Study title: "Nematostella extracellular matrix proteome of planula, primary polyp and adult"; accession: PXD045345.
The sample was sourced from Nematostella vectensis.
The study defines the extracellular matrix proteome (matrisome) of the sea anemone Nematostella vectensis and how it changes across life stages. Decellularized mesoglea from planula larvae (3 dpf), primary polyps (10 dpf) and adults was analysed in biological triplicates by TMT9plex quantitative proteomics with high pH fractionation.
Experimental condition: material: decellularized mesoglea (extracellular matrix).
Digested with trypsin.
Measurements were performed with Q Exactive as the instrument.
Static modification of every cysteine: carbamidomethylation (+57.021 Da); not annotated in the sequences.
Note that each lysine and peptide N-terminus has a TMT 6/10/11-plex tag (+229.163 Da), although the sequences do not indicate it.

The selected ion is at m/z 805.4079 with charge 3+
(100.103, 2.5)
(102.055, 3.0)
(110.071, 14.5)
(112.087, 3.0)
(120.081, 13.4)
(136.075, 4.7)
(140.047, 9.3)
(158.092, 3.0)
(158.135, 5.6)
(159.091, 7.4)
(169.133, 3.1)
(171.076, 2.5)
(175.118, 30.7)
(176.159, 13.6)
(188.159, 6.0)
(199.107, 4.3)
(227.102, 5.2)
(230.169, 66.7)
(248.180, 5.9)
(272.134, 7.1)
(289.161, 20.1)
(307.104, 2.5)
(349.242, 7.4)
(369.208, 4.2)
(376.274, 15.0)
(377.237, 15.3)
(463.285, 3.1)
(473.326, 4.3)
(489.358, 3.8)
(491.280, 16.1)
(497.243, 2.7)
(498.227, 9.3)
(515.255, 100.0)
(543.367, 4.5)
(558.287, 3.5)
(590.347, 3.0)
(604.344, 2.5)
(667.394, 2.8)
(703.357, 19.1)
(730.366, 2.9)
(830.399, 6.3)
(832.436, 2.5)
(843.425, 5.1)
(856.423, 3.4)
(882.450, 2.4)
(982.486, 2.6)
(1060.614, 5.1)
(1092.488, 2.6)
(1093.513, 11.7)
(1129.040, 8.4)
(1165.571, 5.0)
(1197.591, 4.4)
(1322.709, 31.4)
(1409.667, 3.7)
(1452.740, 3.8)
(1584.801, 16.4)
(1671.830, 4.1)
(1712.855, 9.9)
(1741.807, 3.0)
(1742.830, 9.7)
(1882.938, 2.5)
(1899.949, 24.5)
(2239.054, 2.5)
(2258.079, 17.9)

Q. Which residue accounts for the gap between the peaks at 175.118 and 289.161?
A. The interval measures 114.043 and matches asparagine (N), residue mass 114.043.

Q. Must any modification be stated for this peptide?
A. None to report.

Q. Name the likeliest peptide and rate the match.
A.
1) FNPDKFDFDSLDPENR, 99%

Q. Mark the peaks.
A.
m/z 515.255: y4
m/z 230.169: intact tag
m/z 1322.709: b7
m/z 175.118: y1
m/z 1899.949: b12
m/z 289.161: y2
m/z 703.357: b4
m/z 1584.801: b9
m/z 491.280: b2
m/z 377.237: b1
m/z 120.081: imm(F)
m/z 498.227: y4-17
m/z 349.242: a1
m/z 272.134: y2-17
m/z 830.399: y7
m/z 227.102: PE internal
m/z 1060.614: b5
m/z 199.107: PE-28 internal
m/z 1671.830: b10
m/z 1452.740: b8-17
m/z 856.423: y12^2
m/z 463.285: a2
m/z 102.055: imm(E)
m/z 158.092: y1-17
m/z 112.087: imm(R-17)
m/z 497.243: y4-18
m/z 1092.488: y9
m/z 832.436: PDKFD internal
m/z 604.344: b6^2

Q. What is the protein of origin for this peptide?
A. Calponin-homology (CH) domain-containing protein (NEMVEDRAFT_v1g118436, A7SHE6), residues 44 to 59.